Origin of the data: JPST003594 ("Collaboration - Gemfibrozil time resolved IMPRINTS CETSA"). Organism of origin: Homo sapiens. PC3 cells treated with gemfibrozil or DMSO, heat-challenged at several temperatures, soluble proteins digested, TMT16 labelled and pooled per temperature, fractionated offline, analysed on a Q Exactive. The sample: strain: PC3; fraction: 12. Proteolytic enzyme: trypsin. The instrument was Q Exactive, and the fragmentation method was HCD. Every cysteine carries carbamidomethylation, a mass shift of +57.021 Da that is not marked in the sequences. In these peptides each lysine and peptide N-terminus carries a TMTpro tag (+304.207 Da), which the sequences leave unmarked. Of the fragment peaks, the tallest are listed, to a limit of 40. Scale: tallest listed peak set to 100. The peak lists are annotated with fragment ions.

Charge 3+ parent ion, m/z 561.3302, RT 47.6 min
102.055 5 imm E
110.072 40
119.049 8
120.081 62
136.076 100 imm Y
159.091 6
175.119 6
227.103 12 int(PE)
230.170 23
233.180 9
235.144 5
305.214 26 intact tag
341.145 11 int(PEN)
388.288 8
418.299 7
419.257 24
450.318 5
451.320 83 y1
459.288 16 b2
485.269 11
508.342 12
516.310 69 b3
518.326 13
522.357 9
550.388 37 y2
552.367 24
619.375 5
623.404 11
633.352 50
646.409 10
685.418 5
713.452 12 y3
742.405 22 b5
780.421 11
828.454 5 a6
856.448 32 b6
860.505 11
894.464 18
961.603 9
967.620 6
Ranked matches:
  PGGPENLYVK: 0.99
Chemical formula: C65[13C]14H126N14[15N]4O21 | Calculated mass: 1680.9696 Da | Precursor error: -0.5 ppm | Bonds covered: 7 of 9 | Protein: Quinone oxidoreductase PIG3 (TP53I3, Q53FA7) | Taxon: Homo sapiens